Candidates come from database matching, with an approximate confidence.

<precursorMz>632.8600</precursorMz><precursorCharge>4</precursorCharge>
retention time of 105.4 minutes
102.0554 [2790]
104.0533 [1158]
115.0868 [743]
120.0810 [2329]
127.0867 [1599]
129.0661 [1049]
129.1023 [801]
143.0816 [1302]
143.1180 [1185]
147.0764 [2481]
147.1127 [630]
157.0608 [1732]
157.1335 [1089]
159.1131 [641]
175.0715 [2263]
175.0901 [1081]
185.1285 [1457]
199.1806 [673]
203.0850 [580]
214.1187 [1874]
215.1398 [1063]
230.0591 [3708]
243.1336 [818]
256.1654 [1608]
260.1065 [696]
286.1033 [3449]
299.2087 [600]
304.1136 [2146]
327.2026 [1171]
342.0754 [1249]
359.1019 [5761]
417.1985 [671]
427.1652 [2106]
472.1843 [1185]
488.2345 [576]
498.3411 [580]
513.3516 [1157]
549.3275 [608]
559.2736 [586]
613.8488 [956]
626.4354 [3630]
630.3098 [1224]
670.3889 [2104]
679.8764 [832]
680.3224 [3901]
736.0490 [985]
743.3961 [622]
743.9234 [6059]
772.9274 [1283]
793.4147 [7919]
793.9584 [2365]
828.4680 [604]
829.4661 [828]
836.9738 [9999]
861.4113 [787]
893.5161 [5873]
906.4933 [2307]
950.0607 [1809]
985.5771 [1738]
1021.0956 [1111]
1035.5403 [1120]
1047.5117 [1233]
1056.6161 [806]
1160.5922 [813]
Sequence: SSELAAALLSVFLERAEDLPLRK 0.99
Mods: none; Molecular formula: C113H190N30O35; Calculated mass: 2527.4010 Da; Precursor error: +3.9 ppm; Bonds covered: 15 of 22; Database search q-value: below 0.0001; Protein: Extended synaptotagmin-1 (Esyt1, Q3U7R1); Protein positions: 779-801; Observed mass: 2527.411 Da; Order not fixed by the main ion series: S10-V11, R15-D18, P20-R22
Identified fragments:
102.0554 [2790] (Imm-E)
104.0533 [1158] (none)
115.0868 [743] (internal AA-CO)
120.0810 [2329] (Imm-F)
127.0867 [1599] (none)
129.0661 [1049] (none)
129.1023 [801] (y1-H2O)
143.0816 [1302] (internal AA)
143.1180 [1185] (none)
147.0764 [2481] (a2)
147.1127 [630] (y1)
157.0608 [1732] (b2-H2O)
157.1335 [1089] (internal LA-CO)
159.1131 [641] (none)
175.0715 [2263] (b2)
175.0901 [1081] (none)
185.1285 [1457] (internal LA)
199.1806 [673] (none)
203.0850 [580] (none)
214.1187 [1874] (internal AAA)
215.1398 [1063] (internal EL-CO)
230.0591 [3708] (none)
243.1336 [818] (internal EL)
256.1654 [1608] (internal LAA)
260.1065 [696] (none)
286.1033 [3449] (b3-H2O)
299.2087 [600] (none)
304.1136 [2146] (b3)
327.2026 [1171] (internal LAAA)
342.0754 [1249] (none)
359.1019 [5761] (none)
417.1985 [671] (b4)
427.1652 [2106] (none)
472.1843 [1185] (none)
488.2345 [576] (b5)
498.3411 [580] (none)
513.3516 [1157] (y4)
549.3275 [608] (y9^2)
559.2736 [586] (b6)
613.8488 [956] (y10^2)
626.4354 [3630] (y5)
630.3098 [1224] (b7)
670.3889 [2104] (y11^2)
679.8764 [832] (none)
680.3224 [3901] (none)
736.0490 [985] (none)
743.3961 [622] (b8)
743.9234 [6059] (y12^2)
772.9274 [1283] (none)
793.4147 [7919] (none)
793.9584 [2365] (none)
828.4680 [604] (y14-NH3^2)
829.4661 [828] (none)
836.9738 [9999] (y14^2)
861.4113 [787] (none)
893.5161 [5873] (y15^2)
906.4933 [2307] (none)
950.0607 [1809] (y16^2)
985.5771 [1738] (y17^2)
1021.0956 [1111] (y18^2)
1035.5403 [1120] (none)
1047.5117 [1233] (none)
1056.6161 [806] (y19^2)
1160.5922 [813] (none)

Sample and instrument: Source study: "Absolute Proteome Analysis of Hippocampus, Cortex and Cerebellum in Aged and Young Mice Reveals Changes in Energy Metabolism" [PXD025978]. The material is from Mus musculus. Conditions of this sample: strain: C57BL/10J; extract: SDS lysate, MED FASP LysC and trypsin digest. Enzyme: trypsin. Which instrument and fragmentation? Q Exactive HF and HCD.